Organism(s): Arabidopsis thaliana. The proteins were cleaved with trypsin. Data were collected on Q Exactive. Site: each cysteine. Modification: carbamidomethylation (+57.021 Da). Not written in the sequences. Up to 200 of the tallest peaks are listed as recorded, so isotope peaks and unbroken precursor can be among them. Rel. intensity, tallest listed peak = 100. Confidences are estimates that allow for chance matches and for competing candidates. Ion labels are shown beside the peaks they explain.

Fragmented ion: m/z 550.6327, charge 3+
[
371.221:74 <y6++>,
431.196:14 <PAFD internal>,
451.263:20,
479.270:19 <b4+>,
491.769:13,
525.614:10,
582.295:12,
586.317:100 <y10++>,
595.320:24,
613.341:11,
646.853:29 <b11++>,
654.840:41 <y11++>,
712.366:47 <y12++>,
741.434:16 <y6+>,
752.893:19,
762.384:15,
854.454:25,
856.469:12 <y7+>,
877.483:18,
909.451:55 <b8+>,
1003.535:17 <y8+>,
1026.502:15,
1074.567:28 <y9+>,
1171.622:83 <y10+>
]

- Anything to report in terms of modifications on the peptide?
  No, none to report.

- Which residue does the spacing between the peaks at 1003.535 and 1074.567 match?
  For a gap of 71.032, the match is alanine (A), with residue mass 71.037.

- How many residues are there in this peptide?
  Residue count: 14.

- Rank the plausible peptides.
  LLDHPAFDLRNPNK
Certainty: 0.99
Could also be: none

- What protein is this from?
  Puromycin-sensitive aminopeptidase (MPA1, Q8H0S9), residues 781 to 794; number of other genes with the same peptide: 5.

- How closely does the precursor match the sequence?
  The theoretical value, m/z 550.6301, yields a relative error of +4.7 ppm.

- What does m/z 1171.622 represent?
  The peak at m/z 1171.622 is y10+: the last 10 residues (PAFDLRNPNK), charge 1+.